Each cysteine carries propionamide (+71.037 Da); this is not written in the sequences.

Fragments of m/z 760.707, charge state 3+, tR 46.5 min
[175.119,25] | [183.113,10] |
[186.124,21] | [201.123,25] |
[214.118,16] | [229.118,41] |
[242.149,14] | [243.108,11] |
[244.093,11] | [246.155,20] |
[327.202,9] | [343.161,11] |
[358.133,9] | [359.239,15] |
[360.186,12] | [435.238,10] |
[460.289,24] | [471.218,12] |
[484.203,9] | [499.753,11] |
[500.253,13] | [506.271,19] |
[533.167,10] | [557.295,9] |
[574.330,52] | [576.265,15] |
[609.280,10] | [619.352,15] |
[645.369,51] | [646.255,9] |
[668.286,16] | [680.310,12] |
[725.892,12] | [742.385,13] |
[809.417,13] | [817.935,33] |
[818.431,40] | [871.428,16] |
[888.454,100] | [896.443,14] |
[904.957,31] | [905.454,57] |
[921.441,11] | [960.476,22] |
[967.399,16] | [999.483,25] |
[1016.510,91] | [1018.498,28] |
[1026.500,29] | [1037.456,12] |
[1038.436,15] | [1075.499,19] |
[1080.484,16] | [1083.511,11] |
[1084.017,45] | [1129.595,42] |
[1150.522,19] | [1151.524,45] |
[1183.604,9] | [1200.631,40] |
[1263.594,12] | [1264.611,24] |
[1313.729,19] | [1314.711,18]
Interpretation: IDNQ(+0.98)CPSHLAIQENANTLAR - 70% / IDN(+0.98)QCPSHLAIQENANTLAR - 20%
Species: Bos taurus
Annotation for the leading candidate:
175.119,y1
201.123,a2
229.118,b2
242.149,internal-IQ
244.093,internal-NQ(+0.98)
246.155,y2
343.161,b3
359.239,y3
435.238,internal-PSHL
460.289,y4
484.203,b8++
499.753,y9-H2O++
500.253,y9-NH3++
506.271,internal-PSHLA
533.167,internal-DNQ(+0.98)C
557.295,y5-NH3
574.330,y5
576.265,b10++
645.369,y6
646.255,b5
725.892,y13++
742.385,y7-NH3
809.417,y15-NH3++
817.935,y15++
818.431,y15++ M+1
871.428,y8-NH3
888.454,y8
896.443,y16-NH3++
904.957,y16++
905.454,y16++ M+1
960.476,y17-H2O++
967.399,b8
999.483,y9-NH3
1016.510,y9
1026.500,y18++
1075.499,y19-NH3++
1080.484,b9
1084.017,y19++
1129.595,y10
1151.524,b10
1183.604,y11-NH3
1200.631,y11
1264.611,b11
1313.729,y12

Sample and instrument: Taxonomy: Bos taurus. Cleavage enzyme: trypsin. For these measurements the instrument was Q Exactive HF.